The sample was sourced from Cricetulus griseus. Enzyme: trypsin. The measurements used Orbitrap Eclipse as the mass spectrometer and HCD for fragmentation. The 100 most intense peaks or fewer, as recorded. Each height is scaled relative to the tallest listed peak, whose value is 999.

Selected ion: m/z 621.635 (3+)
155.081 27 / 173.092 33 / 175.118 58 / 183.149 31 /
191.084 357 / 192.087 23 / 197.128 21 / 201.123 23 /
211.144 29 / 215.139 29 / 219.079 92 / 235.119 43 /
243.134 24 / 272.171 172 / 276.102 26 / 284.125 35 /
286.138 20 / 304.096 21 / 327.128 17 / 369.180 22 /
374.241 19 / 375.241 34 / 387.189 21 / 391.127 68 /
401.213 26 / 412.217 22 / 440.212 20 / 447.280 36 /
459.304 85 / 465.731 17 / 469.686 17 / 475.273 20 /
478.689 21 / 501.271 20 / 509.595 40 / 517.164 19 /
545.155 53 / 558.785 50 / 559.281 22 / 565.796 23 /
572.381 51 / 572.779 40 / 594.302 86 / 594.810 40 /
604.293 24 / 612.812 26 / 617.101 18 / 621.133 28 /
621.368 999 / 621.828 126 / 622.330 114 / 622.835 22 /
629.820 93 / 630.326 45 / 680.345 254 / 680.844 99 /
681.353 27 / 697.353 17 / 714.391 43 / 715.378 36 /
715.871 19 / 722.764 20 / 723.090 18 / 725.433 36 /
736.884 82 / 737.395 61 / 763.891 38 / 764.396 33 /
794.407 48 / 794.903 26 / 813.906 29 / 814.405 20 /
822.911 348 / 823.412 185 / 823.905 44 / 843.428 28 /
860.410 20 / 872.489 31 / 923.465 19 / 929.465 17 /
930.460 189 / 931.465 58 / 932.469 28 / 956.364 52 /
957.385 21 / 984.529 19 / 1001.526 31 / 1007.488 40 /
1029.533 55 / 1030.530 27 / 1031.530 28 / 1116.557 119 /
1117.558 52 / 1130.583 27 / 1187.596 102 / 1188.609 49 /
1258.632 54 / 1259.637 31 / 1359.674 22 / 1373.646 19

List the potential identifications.
- SMGDITAASVSEANKEPR	near certain

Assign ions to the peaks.
155.08 is int TA-H2O | 173.09 is int TA | 175.12 is y1 | 191.08 is a2 | 192.09 is a2 isotope | 197.13 is int IT-H2O | 215.14 is int IT | 219.08 is b2 | 272.17 is y2 | 276.10 is b3 | 286.14 is int GDI | 304.10 is int MGD | 387.19 is int GDIT | 391.13 is b4 | 401.21 is y3 | 465.73 is y8 2+ | 558.79 is y10 2+ | 594.30 is y11 2+ | 629.82 is y12 2+ | 630.33 is y12 2+ isotope | 680.35 is y13 2+ | 680.84 is y13 2+ isotope | 714.39 is y6 | 736.88 is y14 2+ | 813.91 is y16-H2O 2+ | 814.41 is y16-H2O 2+ isotope | 822.91 is y16 2+ | 823.41 is y16 2+ isotope | 843.43 is y7 | 930.46 is y8 | 931.47 is y8 isotope | 932.47 is y8 2nd isotope | 1029.53 is y9 | 1030.53 is y9 isotope | 1031.53 is y9 2nd isotope | 1116.56 is y10 | 1117.56 is y10 isotope | 1187.60 is y11 | 1188.61 is y11 isotope | 1258.63 is y12 | 1259.64 is y12 isotope | 1359.67 is y13

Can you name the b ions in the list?
b2, b3 and b4.